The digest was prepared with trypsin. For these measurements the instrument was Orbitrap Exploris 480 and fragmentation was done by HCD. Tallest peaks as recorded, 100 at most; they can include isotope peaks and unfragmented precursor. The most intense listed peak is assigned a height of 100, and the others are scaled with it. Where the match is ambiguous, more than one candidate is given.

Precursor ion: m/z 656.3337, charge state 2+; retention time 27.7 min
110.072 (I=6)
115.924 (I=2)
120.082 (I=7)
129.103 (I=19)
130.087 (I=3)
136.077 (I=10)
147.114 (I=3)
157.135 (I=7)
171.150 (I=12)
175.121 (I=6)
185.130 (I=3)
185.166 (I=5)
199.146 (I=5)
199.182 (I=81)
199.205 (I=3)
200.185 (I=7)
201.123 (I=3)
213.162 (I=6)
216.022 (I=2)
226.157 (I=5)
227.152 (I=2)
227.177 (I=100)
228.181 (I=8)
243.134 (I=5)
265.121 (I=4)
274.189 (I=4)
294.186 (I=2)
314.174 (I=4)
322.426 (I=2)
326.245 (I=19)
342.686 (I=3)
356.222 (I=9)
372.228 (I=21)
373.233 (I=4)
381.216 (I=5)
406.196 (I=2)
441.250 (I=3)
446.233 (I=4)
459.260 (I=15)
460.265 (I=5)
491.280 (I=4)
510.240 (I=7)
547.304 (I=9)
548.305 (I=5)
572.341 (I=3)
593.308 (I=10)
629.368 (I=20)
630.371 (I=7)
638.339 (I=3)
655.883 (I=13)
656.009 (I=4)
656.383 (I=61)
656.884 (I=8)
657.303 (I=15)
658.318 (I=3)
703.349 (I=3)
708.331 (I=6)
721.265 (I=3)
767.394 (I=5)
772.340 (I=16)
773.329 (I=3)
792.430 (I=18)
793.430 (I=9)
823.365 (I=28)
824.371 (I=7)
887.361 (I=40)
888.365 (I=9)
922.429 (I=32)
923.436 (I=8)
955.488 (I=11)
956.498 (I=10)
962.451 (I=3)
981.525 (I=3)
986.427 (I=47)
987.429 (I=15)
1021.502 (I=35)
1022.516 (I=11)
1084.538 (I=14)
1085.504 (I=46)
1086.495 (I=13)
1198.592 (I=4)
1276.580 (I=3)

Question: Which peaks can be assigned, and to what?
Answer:
m/z 120.082: imm. F
m/z 171.150: internal VV-CO
m/z 175.121: y1+
m/z 185.166: internal LV-CO
m/z 199.146: internal VV
m/z 199.182: a2+
m/z 200.185: a2+ M+1
m/z 213.162: internal LV
m/z 227.177: b2+
m/z 228.181: b2+ M+1
m/z 314.174: internal VVD
m/z 326.245: b3+
m/z 510.240: y4+
m/z 593.308: y5-CH4SO+
m/z 772.340: y6+
m/z 823.365: y7-CH4SO+
m/z 824.371: y7-CH4SO+ M+1
m/z 887.361: y7+
m/z 888.365: y7+ M+1
m/z 922.429: y8-CH4SO+
m/z 923.436: y8-CH4SO+ M+1
m/z 986.427: y8+
m/z 987.429: y8+ M+1
m/z 1021.502: y9-CH4SO+
m/z 1085.504: y9+
m/z 1198.592: y10+

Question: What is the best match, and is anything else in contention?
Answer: ILVVDDFSTM(ox)R (fairly confident)
Probable second peptide in the scan: LLEYYGLSPAGK (2+, m/z 655.86): y1+ 147.114, b3+ 356.222, y4+ 372.228, y5+ 459.260, y6+ 572.341, y7+ 629.368, y8+ 792.430, y10+ 1084.538